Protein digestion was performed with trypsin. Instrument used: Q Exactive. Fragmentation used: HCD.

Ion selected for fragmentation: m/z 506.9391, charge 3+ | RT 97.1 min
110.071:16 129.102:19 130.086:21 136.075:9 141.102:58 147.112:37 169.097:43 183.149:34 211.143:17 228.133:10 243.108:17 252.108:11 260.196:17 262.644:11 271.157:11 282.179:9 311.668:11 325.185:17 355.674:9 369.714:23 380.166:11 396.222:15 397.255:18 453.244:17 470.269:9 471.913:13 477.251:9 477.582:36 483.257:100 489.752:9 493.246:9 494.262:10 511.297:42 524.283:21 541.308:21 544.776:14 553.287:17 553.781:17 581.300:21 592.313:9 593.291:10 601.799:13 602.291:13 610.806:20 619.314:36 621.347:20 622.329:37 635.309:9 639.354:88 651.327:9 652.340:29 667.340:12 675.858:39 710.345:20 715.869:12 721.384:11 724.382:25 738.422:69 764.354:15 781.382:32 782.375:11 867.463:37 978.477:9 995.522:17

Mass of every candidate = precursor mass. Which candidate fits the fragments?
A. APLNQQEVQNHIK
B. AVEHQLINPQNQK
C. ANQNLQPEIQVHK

A.

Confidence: firm, 99%
Annotated peaks: 110.07 is immonium H | 129.10 is y1-H2O | 130.09 is y1-NH3 | 141.10 is a2 | 147.11 is y1 | 169.10 is b2 | 183.15 is internal-PL-CO | 211.14 is internal-PL | 228.13 is internal-LN | 243.11 is internal-NQ | 252.11 is internal-NH | 260.20 is y2 | 282.18 is b3 | 311.67 is y5-NH3^2 | 325.19 is internal-PLN | 369.71 is y6^2 | 380.17 is internal-QNH | 396.22 is b4 | 397.26 is y3 | 453.24 is internal-PLNQ | 483.26 is y12^3 | 489.75 is y8-NH3^2 | 493.25 is internal-QNHI | 511.30 is y4 | 524.28 is b5 | 553.29 is y9-H2O^2 | 553.78 is y9-NH3^2 | 581.30 is internal-PLNQQ | 610.81 is y10-NH3^2 | 619.31 is y10^2 | 622.33 is y5-NH3 | 635.31 is b6-NH3 | 639.35 is y5 | 652.34 is b6 | 667.34 is y11-NH3^2 | 675.86 is y11^2 | 710.35 is internal-PLNQQE | 715.87 is y12-NH3^2 | 724.38 is y12^2 | 738.42 is y6 | 764.35 is b7-NH3 | 781.38 is b7 | 867.46 is y7 | 995.52 is y8